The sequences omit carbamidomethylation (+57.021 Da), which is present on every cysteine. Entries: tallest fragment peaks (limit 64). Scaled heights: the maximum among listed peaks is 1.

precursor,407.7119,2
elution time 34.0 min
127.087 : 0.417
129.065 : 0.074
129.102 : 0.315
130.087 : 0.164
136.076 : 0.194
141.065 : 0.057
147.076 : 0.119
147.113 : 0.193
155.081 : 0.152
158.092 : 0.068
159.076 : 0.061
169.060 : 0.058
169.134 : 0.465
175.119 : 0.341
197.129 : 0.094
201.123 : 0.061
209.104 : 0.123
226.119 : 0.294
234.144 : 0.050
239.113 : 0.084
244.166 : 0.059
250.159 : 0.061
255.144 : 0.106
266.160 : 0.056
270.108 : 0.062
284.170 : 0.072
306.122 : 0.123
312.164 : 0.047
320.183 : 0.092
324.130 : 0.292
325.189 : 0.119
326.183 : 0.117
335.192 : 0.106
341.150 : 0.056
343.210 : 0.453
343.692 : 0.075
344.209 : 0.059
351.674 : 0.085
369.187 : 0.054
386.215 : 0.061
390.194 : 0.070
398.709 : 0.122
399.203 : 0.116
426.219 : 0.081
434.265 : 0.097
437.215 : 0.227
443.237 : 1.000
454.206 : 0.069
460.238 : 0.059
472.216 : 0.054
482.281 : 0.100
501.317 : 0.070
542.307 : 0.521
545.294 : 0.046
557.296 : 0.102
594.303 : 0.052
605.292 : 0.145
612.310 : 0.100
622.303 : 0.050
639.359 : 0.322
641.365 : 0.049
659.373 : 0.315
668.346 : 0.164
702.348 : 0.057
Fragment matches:
- 158.092: y1-17
- 159.076: a2
- 169.060: b2-18
- 175.119: y1
- 250.159: y4^2
- 326.183: y3-17
- 343.210: y3
- 398.709: parent-18^2
- 399.203: parent-17^2
- 454.206: b4-18
- 472.216: b4
- 482.281: y4-17
- 622.303: b6-18
- 668.346: y6-17
Ranked matches:
- EGERPAR [0.90]
Modifications: none | Molecular formula: C32H55N13O12 | Precursor error: -0.1 ppm | Observed mass: 813.409 Da | Order not fixed by the main ion series: E1-E3, P5-A6

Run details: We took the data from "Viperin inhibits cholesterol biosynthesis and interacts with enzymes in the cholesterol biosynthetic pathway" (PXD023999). Sample origin: Homo sapiens. Recorded for this sample: strain: HEK293T; material: cells; genotype: 3x-FLAG-viperin overexpression; treatment: anti-FLAG pull-down; extract: anti-FLAG immunoprecipitation. Enzyme: trypsin. Which instrument and fragmentation? Orbitrap Fusion and HCD.